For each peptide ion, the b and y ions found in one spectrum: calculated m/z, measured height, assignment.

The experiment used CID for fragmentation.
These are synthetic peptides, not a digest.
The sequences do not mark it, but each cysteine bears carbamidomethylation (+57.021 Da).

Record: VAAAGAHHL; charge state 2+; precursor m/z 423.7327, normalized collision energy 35
mz=132.102 ab=600 annotation=y1
mz=171.113 ab=2800 annotation=b2
mz=242.150 ab=2500 annotation=b3
mz=267.643 ab=200 annotation=y5++
mz=269.161 ab=600 annotation=y2
mz=289.656 ab=200 annotation=b7++
mz=303.161 ab=500 annotation=y6++
mz=313.187 ab=1700 annotation=b4
mz=338.680 ab=10000 annotation=y7++
mz=358.185 ab=2700 annotation=b8++
mz=370.208 ab=900 annotation=b5
mz=374.198 ab=3701 annotation=y8++
mz=406.220 ab=5200 annotation=y3
mz=441.246 ab=500 annotation=b6
mz=477.257 ab=1600 annotation=y4
mz=534.278 ab=6201 annotation=y5
mz=578.305 ab=900 annotation=b7
mz=605.315 ab=3601 annotation=y6
mz=676.353 ab=5898 annotation=y7
mz=715.363 ab=500 annotation=b8
mz=747.390 ab=800 annotation=y8

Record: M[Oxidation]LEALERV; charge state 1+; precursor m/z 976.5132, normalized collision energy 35
mz=274.187 ab=400 annotation=y2
mz=390.169 ab=300 annotation=b3
mz=403.230 ab=200 annotation=y3
mz=461.206 ab=300 annotation=b4
mz=516.314 ab=300 annotation=y4
mz=574.291 ab=300 annotation=b5
mz=587.351 ab=10000 annotation=y5
mz=703.333 ab=400 annotation=b6
mz=716.394 ab=600 annotation=y6
mz=829.478 ab=1000 annotation=y7
mz=859.434 ab=3000 annotation=b7

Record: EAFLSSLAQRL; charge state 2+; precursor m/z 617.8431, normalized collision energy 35
mz=201.087 ab=400 annotation=b2
mz=288.203 ab=1600 annotation=y2
mz=300.695 ab=100 annotation=y5++
mz=348.155 ab=1100 annotation=b3
mz=387.727 ab=100 annotation=y7++
mz=416.262 ab=2400 annotation=y3
mz=444.269 ab=600 annotation=y8++
mz=461.239 ab=900 annotation=b4
mz=487.299 ab=5298 annotation=y4
mz=517.803 ab=900 annotation=y9++
mz=548.271 ab=900 annotation=b5
mz=552.296 ab=10000 annotation=b10++
mz=600.383 ab=3401 annotation=y5
mz=635.304 ab=300 annotation=b6
mz=687.415 ab=3101 annotation=y6
mz=748.388 ab=1100 annotation=b7
mz=774.447 ab=5498 annotation=y7
mz=819.425 ab=800 annotation=b8
mz=887.531 ab=1400 annotation=y8
mz=947.483 ab=700 annotation=b9
mz=1034.599 ab=400 annotation=y9
mz=1103.584 ab=300 annotation=b10

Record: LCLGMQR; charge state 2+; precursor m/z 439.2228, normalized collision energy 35
mz=175.119 ab=1700 annotation=y1
mz=246.123 ab=600 annotation=y4++
mz=274.122 ab=4900 annotation=b2
mz=303.178 ab=300 annotation=y2
mz=382.681 ab=1300 annotation=y6++
mz=387.206 ab=1899 annotation=b3
mz=434.218 ab=300 annotation=y3
mz=491.239 ab=4600 annotation=y4
mz=575.268 ab=200 annotation=b5
mz=604.324 ab=10000 annotation=y5
mz=703.327 ab=1300 annotation=b6
mz=764.354 ab=600 annotation=y6

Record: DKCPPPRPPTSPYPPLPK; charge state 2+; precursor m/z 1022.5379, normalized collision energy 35
mz=404.160 ab=500 annotation=b3
mz=454.302 ab=200 annotation=y4
mz=551.355 ab=2600 annotation=y5
mz=723.909 ab=200 annotation=y13++
mz=747.364 ab=300 annotation=b13++
mz=772.435 ab=400 annotation=y14++
mz=795.890 ab=200 annotation=b14++
mz=811.471 ab=800 annotation=y7
mz=820.962 ab=10000 annotation=y15++
mz=844.417 ab=500 annotation=b15++
mz=851.419 ab=1200 annotation=b7
mz=898.503 ab=300 annotation=y8
mz=900.977 ab=7700 annotation=y16++
mz=949.485 ab=1000 annotation=b17++
mz=965.024 ab=8501 annotation=y17++
mz=999.551 ab=100 annotation=y9
mz=1193.656 ab=1400 annotation=y11
mz=1233.604 ab=200 annotation=b11
mz=1446.810 ab=400 annotation=y13
mz=1493.721 ab=2800 annotation=b13
mz=1543.863 ab=600 annotation=y14
mz=1590.773 ab=100 annotation=b14
mz=1640.916 ab=1500 annotation=y15
mz=1800.947 ab=700 annotation=y16

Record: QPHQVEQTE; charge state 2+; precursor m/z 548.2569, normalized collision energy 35
mz=249.108 ab=6865 annotation=y2
mz=360.177 ab=1205 annotation=b6++
mz=363.178 ab=361 annotation=b3
mz=377.167 ab=2289 annotation=y3
mz=424.206 ab=844 annotation=b7++
mz=435.701 ab=361 annotation=y7++
mz=474.730 ab=10000 annotation=b8++
mz=484.228 ab=602 annotation=y8++
mz=506.209 ab=1807 annotation=y4
mz=590.305 ab=2289 annotation=b5
mz=605.278 ab=482 annotation=y5
mz=719.347 ab=1566 annotation=b6
mz=733.336 ab=241 annotation=y6
mz=847.406 ab=6025 annotation=b7
mz=870.395 ab=241 annotation=y7
mz=948.453 ab=1566 annotation=b8

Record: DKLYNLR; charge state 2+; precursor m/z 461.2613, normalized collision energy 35
mz=175.119 ab=500 annotation=y1
mz=244.129 ab=1899 annotation=b2
mz=260.642 ab=200 annotation=b4++
mz=288.203 ab=500 annotation=y2
mz=317.663 ab=200 annotation=b5++
mz=339.700 ab=1700 annotation=y5++
mz=357.213 ab=2200 annotation=b3
mz=374.205 ab=100 annotation=b6++
mz=402.246 ab=1700 annotation=y3
mz=403.748 ab=5000 annotation=y6++
mz=520.277 ab=600 annotation=b4
mz=565.309 ab=8999 annotation=y4
mz=634.320 ab=200 annotation=b5
mz=678.393 ab=10000 annotation=y5
mz=747.404 ab=200 annotation=b6

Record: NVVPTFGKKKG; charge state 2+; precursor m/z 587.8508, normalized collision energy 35
mz=204.134 ab=200 annotation=y2
mz=214.119 ab=1300 annotation=b2
mz=313.187 ab=2100 annotation=b3
mz=332.229 ab=200 annotation=y3
mz=383.235 ab=100 annotation=y7++
mz=410.240 ab=200 annotation=b4
mz=431.761 ab=1300 annotation=y8++
mz=481.295 ab=3999 annotation=y9++
mz=517.346 ab=300 annotation=y5
mz=530.829 ab=800 annotation=y10++
mz=550.335 ab=1801 annotation=b10++
mz=664.414 ab=100 annotation=y6
mz=765.462 ab=200 annotation=y7
mz=843.472 ab=100 annotation=b8
mz=862.515 ab=10000 annotation=y8
mz=961.583 ab=1600 annotation=y9
mz=971.567 ab=600 annotation=b9